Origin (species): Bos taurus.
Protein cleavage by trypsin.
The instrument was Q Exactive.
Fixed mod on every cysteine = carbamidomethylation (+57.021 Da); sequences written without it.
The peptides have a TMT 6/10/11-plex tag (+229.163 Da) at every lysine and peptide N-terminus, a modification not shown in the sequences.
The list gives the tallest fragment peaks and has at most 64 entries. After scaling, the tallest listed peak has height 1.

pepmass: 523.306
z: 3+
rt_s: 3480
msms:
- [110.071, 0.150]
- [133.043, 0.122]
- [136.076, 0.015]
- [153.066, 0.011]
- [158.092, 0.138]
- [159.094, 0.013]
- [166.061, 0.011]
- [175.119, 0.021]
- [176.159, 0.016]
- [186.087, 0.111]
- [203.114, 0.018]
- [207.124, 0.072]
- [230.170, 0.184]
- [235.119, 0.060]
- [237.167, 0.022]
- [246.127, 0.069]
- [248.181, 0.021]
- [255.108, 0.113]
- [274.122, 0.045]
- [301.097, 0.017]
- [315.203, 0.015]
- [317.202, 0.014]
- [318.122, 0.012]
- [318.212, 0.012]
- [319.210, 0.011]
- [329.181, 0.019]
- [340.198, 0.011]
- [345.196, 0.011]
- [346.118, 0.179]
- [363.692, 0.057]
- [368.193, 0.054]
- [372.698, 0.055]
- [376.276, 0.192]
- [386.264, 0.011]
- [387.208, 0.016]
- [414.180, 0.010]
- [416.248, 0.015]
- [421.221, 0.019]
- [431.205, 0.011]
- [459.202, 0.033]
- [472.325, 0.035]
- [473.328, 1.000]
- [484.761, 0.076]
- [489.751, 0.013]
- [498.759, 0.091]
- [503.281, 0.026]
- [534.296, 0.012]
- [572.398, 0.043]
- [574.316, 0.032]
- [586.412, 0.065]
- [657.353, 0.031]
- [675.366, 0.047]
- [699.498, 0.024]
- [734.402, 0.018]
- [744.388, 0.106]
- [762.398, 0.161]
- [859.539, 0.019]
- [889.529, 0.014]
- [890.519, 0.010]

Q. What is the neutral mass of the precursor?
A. With 1.00728 as the proton mass, (m/z − 1.00728) × 3 = 1566.896 Da.

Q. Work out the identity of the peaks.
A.
376.276: y1 +K
473.328: y2 +P
237.167: y2 2+
572.398: y3 +V
416.248: b1 +W
503.281: b2 +S
574.316: b3 +A
675.366: b4 +T
762.398: b5 +S
498.759: b7 2+ +PH
657.353: b4-H2O
744.388: b5-H2O
489.751: b7-H2O 2+
734.402: a5
207.124: int(PH-CO)
235.119: int(PH)
421.221: int(SPHV)
110.071: immonium H
159.094: immonium W
230.170: tag ion

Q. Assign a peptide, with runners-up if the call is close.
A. WSATSPHVPK (near certain, 99%)

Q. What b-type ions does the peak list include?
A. b1, b2, b3, b4, b5 and b7.

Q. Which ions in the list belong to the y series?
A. y1, y2 and y3.

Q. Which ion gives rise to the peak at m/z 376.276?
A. m/z 376.276 = y1; the last residue (K), charge 1+.